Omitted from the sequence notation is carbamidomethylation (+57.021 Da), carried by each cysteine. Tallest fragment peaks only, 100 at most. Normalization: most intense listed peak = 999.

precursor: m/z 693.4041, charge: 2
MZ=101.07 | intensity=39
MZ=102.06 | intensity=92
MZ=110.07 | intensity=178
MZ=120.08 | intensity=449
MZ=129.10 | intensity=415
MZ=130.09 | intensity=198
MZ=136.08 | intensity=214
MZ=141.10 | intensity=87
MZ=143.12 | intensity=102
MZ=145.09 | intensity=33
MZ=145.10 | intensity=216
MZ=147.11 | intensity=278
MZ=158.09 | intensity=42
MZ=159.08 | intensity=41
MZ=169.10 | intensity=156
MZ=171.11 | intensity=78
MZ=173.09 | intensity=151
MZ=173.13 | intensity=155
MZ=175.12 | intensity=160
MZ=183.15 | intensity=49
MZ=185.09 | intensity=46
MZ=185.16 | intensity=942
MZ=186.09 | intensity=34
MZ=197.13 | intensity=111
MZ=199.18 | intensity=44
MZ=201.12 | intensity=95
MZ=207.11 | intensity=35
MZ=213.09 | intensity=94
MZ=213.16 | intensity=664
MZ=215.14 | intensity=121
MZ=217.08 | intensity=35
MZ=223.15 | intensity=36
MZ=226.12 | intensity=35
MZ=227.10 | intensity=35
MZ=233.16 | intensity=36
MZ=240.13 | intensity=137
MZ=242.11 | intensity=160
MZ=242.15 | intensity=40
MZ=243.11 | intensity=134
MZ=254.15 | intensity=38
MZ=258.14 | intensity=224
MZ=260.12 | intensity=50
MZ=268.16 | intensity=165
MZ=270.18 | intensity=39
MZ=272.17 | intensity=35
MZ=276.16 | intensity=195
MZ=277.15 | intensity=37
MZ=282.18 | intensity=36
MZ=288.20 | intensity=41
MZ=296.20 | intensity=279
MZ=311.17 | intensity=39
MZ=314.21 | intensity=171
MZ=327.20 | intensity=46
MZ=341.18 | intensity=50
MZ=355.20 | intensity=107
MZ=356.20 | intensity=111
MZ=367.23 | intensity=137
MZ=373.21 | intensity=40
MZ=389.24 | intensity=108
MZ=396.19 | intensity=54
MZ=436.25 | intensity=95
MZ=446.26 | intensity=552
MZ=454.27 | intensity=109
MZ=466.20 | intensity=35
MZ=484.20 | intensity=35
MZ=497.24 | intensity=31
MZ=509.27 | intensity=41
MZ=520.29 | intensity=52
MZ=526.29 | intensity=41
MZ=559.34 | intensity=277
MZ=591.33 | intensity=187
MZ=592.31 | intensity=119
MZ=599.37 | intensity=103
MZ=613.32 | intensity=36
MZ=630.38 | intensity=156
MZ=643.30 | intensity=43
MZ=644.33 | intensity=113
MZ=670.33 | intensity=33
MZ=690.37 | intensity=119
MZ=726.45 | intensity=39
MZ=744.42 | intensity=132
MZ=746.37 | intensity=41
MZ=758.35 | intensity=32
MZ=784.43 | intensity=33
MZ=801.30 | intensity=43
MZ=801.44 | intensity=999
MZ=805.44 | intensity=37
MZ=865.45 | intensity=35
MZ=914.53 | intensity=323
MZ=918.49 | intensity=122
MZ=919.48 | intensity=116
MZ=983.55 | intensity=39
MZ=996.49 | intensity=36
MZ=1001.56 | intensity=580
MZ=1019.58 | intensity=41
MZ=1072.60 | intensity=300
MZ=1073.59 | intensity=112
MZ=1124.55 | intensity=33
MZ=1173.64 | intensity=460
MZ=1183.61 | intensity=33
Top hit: VLTASIGNALGIEK, probability 0.99
Mass error: +0.8 ppm; Bond coverage: 12 of 13; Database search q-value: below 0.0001; Source protein: Uncharacterized protein (MEDL_56642, A0A8S3UQF4); Residues: 9-22; Species: Mytilus edulis
Ions assigned: 102.06 [imm(E)], 129.10 [y1-H2O], 130.09 [y1-NH3], 143.12 [int(IG-CO)], 145.10 [int(TA-CO)], 147.11 [y1], 158.09 [int(NA-CO)], 159.08 [int(AS)], 171.11 [int(IG)], 173.09 [int(TA)], 173.13 [int(SI-CO)], 185.16 [a2], 186.09 [int(NA)], 197.13 [int(LT-H2O)], 201.12 [int(SI)], 213.16 [b2], 215.14 [int(LT)], 242.11 [int(TAS-H2O)], 242.15 [int(ALG)], 243.11 [int(GNA)], 258.14 [y2-H2O], 260.12 [int(TAS)], 276.16 [y2], 296.20 [b3-H2O], 314.21 [b3], 367.23 [b4-H2O], 373.21 [int(LTAS)], 389.24 [y3], 446.26 [y4], 454.27 [b5-H2O], 559.34 [y5], 630.38 [y6], 744.42 [y7], 784.43 [y8-NH3], 801.44 [y8], 914.53 [y9], 983.55 [y10-H2O], 1001.56 [y10], 1072.60 [y11], 1173.64 [y12]

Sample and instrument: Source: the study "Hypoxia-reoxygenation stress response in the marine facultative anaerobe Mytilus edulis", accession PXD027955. The sample under study is from Mytilus edulis. The sample: material: digestive gland mitochondria; extract: phosphoprotein enrichment; treatment: normoxic control. The peptides come from proteins digested with trypsin. Spectra from Q Exactive.